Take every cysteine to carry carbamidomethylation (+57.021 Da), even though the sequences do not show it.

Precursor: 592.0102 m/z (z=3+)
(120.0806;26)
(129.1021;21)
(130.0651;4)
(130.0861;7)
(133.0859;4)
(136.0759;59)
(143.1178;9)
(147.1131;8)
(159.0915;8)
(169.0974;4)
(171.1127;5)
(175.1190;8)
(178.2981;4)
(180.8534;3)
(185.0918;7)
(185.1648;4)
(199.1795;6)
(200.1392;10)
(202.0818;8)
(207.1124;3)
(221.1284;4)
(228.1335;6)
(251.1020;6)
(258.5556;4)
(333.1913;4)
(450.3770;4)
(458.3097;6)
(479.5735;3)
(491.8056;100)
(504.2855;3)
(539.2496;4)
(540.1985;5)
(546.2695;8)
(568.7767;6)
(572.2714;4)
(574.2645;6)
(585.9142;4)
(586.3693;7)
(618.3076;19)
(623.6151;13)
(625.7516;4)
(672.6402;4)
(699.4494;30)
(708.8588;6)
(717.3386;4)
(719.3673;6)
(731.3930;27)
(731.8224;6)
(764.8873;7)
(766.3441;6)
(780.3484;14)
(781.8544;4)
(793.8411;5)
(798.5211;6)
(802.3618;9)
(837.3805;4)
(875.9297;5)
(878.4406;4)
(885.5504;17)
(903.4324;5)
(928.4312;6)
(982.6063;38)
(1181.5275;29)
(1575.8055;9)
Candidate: STFVRSNPSVLQGLLR
Estimated probability: 90%
Molecular formula: C78H132N24O23
Explained intensity: 35%
Bonds covered: 7 of 15
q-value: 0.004
Protein match: E3 ubiquitin-protein ligase UBR4 (UBR4, Q5T4S7)
Protein's organism: Homo sapiens
Measured neutral mass: 1773.009 Da
Order taken from the database: S1-N7, G13-L15
Ion assignments: 120.0806 -> imm(F), 175.1190 -> y1+, 458.3097 -> y4+, 491.8056 -> y9++, 586.3693 -> y5+, 699.4494 -> y6+, 798.5211 -> y7+, 885.5504 -> y8+, 982.6063 -> y9+

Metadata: Source species: Homo sapiens. The sample: strain: Jurkat T cells with Raji B cells; material: cell lysate; extract: Strep-Tactin affinity purification of PD-1 complexes. Protease for the digest: trypsin. Which instrument? Orbitrap Fusion Lumos. Charge deconvolution was applied to those fragments whose charge was readable.